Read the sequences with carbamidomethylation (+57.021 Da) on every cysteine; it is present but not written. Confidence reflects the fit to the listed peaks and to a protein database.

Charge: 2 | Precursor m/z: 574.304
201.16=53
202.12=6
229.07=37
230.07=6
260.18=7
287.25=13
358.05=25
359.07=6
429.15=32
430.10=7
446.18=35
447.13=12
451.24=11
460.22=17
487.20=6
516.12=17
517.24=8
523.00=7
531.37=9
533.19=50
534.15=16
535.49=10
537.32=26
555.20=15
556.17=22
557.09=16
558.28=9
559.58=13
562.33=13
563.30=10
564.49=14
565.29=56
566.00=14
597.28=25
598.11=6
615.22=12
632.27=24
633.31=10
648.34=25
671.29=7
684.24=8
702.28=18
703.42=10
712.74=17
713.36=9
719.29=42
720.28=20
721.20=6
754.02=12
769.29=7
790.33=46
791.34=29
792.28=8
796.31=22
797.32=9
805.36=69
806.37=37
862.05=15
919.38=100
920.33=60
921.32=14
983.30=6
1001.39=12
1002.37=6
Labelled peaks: 260.18 y2 | 446.18 y3 | 533.19 y4 | 632.27 y5 | 719.29 y6 | 790.33 y7 | 919.38 y8 | 460.22 y8^2 | 229.07 b2 | 358.05 b3 | 429.15 b4 | 516.12 b5 | 615.22 b6 | 1001.39 b9 | 597.28 b6-H2O | 684.24 b7-H2O | 983.30 b9-H2O | 201.16 a2 | 702.28 b7 or y6-NH3 | 565.29 precursor-H2O^2 | 359.07 b3+i | 430.10 b4+i | 447.13 y3+i | 517.24 b5+i | 534.15 y4+i | 598.11 b6-H2O+i | 633.31 y5+i | 720.28 y6+i | 791.34 y7+i | 920.33 y8+i | 1002.37 b9+i
Rank 1: DIEASVSWLK
Posterior probability: 0.99
Modifications: none | Share of listed intensity explained: 62% | Bond coverage: 8 of 9

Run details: Protease: trypsin. Fragmentation mode: CID. MS2 resolution: low (0.5 m/z tolerance).